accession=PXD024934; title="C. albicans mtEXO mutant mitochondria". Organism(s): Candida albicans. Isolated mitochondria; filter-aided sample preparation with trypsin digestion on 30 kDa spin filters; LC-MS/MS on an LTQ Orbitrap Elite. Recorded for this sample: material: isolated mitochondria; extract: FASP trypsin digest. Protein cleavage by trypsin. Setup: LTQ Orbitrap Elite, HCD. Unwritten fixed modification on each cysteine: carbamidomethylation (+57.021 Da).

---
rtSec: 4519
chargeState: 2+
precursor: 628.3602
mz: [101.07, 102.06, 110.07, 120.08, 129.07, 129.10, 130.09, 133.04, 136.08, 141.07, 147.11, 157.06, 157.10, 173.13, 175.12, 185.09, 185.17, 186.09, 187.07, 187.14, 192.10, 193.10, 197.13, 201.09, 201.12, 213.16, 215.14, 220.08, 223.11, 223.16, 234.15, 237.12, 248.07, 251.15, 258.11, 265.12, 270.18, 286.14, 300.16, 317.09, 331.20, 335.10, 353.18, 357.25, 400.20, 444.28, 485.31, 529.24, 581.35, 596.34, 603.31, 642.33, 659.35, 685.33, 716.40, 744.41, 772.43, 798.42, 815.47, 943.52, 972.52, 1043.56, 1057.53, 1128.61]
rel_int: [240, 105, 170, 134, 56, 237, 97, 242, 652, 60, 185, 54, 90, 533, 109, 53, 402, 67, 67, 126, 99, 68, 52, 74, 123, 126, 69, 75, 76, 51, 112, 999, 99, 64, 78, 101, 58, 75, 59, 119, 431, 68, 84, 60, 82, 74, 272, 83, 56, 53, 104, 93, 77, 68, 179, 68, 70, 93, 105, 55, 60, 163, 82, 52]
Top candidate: IVGELMQPAGIK - fairly high
Modified residues: none
Monoisotopic mass: 1254.7006 Da
Precursor mass error: +4.2 ppm
Explained intensity: 23%
Backbone bonds with an ion: 5 of 11
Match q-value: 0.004
Source protein: Squalene epoxidase ERG1 (ERG1, Q92206)
Neutral mass: 1254.706 Da
Order not shown by the fragments: I1-V2, E4-L5, M6-Q7, P8-I11
Peak annotations: 147.11 is y_1, 485.31 is y_5, 744.41 is y_7, 1043.56 is y_10, 213.16 is b_2, 270.18 is b_3, 129.10 is y_1-18, 130.09 is y_1-17, 596.34 is y_6-17, 185.17 is a_2, 101.07 is Imm-Q, 102.06 is Imm-E